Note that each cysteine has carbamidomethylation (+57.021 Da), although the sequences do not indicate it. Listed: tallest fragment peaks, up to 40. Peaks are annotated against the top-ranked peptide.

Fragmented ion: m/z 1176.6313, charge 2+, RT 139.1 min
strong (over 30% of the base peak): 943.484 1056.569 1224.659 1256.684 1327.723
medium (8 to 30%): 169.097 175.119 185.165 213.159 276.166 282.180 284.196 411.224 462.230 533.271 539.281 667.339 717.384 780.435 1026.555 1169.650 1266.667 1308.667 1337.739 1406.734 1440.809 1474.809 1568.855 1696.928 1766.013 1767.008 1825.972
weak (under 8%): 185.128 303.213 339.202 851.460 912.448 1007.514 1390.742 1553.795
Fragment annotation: 175.119 -> y1; 276.166 -> y2; 462.230 -> y4; 533.271 -> y5; 717.384 -> y7; 943.484 -> y9; 1056.569 -> y10; 1169.650 -> y11; 1256.684 -> y12; 1327.723 -> y13; 1440.809 -> y14; 1568.855 -> y15; 1696.928 -> y16; 1825.972 -> y17; 912.448 -> b9; 1007.514 -> b10-H2O; 169.097 -> internal AP; 185.128 -> internal AL; 282.180 -> internal PAL; 411.224 -> internal PALE; 539.281 -> internal PALEQ; 667.339 -> internal PALEQQ
Candidates:
- SSAPALEQQIASLLPEALAGETR - 90%
Modifications: none
Elemental formula: C101H170N28O36
Precursor mass error: +6.3 ppm
Share of listed intensity explained: 64%
From protein: histidine kinase (chvG, Q5LVJ0)
Organism: Ruegeria pomeroyi
Residues whose order the peaks leave open: S1-L6, P15-E16, A17-L18, G20-E21

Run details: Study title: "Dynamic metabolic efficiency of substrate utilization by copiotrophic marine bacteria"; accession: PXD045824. The study covers Alteromonas macleodii and Ruegeria pomeroyi DSS-3. Recorded for this sample: strain: DSS-3; material: cells; medium: glucose + acetate. Digestion enzyme: trypsin. The data come from Orbitrap Fusion.